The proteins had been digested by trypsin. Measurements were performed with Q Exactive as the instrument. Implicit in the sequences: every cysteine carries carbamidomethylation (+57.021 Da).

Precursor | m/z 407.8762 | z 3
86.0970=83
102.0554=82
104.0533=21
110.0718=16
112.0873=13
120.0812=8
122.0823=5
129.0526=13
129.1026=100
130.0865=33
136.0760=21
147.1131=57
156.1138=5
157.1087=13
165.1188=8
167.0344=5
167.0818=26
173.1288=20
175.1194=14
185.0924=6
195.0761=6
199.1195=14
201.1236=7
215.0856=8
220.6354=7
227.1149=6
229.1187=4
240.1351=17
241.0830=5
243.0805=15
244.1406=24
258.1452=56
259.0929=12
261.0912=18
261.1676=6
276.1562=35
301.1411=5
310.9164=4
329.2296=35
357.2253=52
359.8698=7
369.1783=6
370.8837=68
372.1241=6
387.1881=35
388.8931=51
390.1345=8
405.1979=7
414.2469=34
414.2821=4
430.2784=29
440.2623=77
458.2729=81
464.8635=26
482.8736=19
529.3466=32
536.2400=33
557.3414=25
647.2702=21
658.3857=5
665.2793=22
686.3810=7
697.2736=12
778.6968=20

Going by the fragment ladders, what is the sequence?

Precursor at m/z 407.8762 and 3+, hence neutral mass 1220.607 Da.

Stepping through the y ions from the C-terminus, beginning from water plus a proton (19.018):
y1 147.1131: +128.0953 = K
y2 276.1562: +129.0431 = E
y3 405.1979: +129.0417 = E
y4 536.2400: +131.0421 = M
y5 665.2793: +129.0393 = E
MH+ minus the last y ion: 556.33 = unidentified residues

b ladder as read from the N-terminus, with a proton (1.007) as the base:
b2 244.1406: +243.1333 = possibly D + K, or R + S
b3 357.2253: +113.0847 = L/I
b4 458.2729: +101.0476 = T
b5 557.3414: +99.0685 = V
b6 686.3810: +129.0396 = E

Sequence with mass gaps: [gap 243.1333]LTVEMEEK. Leu and Ile weigh the same, so both are written L.

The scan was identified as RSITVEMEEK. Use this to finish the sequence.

243.1333 Da is RS, whose residues add up to 243.133.
Calculated mass 1220.607 Da; observed 1220.607 Da.

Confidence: very strong, 99%
What each peak is: 147.1131 is y1, 276.1562 is y2, 405.1979 is y3, 536.2400 is y4, 665.2793 is y5, 244.1406 is b2, 357.2253 is b3, 458.2729 is b4, 557.3414 is b5, 686.3810 is b6, 129.1026 is y1-18, 130.0865 is y1-17, 258.1452 is y2-18, 387.1881 is y3-18, 647.2702 is y5-18, 227.1149 is b2-17, 440.2623 is b4-18, 220.6354 is b4-18(2+), 329.2296 is a3, 430.2784 is a4, 529.3466 is a5, 658.3857 is a6, 173.1288 is int(SI-28), 201.1236 is int(SI), 229.1187 is int(VE), 241.0830 is int(EE-18), 243.0805 is int(EM-18), 259.0929 is int(EE), 261.0912 is int(EM), 372.1241 is int(EME-18), 390.1345 is int(EME), 86.0970 is L/I immonium, 102.0554 is E immonium, 104.0533 is M immonium, 112.0873 is R-17 immonium